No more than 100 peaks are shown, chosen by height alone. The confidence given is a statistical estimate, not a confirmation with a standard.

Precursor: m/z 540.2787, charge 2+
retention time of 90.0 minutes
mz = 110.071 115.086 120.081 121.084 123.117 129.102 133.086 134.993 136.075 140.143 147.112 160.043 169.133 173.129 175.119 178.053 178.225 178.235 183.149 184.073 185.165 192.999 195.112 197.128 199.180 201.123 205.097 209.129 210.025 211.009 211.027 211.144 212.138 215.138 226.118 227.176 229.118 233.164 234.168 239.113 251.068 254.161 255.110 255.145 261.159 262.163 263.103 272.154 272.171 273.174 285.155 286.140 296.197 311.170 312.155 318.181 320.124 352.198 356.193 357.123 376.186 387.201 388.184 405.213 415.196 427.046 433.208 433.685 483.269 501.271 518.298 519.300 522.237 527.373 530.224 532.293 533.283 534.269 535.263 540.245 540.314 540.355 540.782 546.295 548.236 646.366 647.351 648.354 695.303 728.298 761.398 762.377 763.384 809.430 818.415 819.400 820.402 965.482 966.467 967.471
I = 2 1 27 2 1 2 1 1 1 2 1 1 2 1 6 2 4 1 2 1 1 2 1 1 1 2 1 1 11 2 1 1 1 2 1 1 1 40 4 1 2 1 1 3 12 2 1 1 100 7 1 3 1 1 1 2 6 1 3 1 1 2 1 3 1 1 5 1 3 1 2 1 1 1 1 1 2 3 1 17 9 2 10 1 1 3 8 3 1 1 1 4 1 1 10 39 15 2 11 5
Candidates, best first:
- LFGDLFN(deam)PR, 0.99
Mods: deamidation on N7
Elemental formula: C51H74N12O14
Explained intensity: 70%
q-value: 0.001
Observed mass: 1078.543 Da
Ion assignments:
immonium F 120.081
immonium F 13C 121.084
y1 175.119
DL-CO internal 201.123
FG internal 205.097
DL internal 229.118
a2 233.164
a2 13C 234.168
y2-H2O 254.161
y2-NH3 255.145
b2 261.159
b2 13C 262.163
FN(deam) internal 263.103
y2 272.171
y2 13C 273.174
GDL internal 286.140
b3 318.181
FGD internal 320.124
DLF internal 376.186
y3 387.201
a4 405.213
b4-H2O 415.196
b4 433.208
a5 518.298
a5 13C 519.300
y4 534.269
b5 546.295
y5 647.351
y5 13C 648.354
y6 762.377
y6 13C 763.384
y7 819.400
y7 13C 820.402
y8 966.467
y8 13C 967.471

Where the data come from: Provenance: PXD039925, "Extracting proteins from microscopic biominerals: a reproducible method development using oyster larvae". The sample material stems from Magallana hongkongensis. Sample details: material: larval shell; time: larva. Digest: trypsin. The instrument was Orbitrap Fusion Lumos, and the fragmentation method was HCD.